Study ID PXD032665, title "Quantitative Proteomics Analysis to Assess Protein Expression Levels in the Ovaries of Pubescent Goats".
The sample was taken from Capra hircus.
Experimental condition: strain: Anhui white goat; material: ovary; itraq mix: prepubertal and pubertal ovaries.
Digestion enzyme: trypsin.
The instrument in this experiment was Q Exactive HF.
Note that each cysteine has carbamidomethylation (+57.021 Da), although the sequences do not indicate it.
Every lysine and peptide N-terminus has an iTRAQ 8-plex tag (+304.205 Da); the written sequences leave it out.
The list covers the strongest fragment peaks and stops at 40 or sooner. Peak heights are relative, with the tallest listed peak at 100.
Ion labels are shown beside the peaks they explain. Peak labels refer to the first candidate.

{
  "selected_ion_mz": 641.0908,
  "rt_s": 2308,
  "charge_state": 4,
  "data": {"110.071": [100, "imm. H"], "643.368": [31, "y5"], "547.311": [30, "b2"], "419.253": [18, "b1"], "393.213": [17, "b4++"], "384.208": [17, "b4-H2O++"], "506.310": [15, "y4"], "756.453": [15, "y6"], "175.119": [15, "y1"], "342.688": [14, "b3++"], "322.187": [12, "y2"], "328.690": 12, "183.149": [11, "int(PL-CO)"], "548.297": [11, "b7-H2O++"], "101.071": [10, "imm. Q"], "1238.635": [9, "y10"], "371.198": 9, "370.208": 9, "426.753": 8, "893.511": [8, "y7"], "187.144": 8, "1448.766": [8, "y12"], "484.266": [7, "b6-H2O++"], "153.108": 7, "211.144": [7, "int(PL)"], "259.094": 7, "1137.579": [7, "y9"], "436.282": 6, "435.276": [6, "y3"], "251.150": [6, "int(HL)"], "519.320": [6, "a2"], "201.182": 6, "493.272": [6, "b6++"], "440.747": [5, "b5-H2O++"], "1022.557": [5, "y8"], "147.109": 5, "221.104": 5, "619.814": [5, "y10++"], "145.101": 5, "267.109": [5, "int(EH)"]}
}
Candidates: {"NQHTLSQPLTDEHLHALFR": "confident"}
Modifications: only the fixed ones
Formula: C106[13C]7H177N34[15N]O33
Mass error: -4.4 ppm
Intensity explained: 82%
Bond coverage: 16 of 18
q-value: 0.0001
Order not shown by the fragments: L5-S6, P8-L9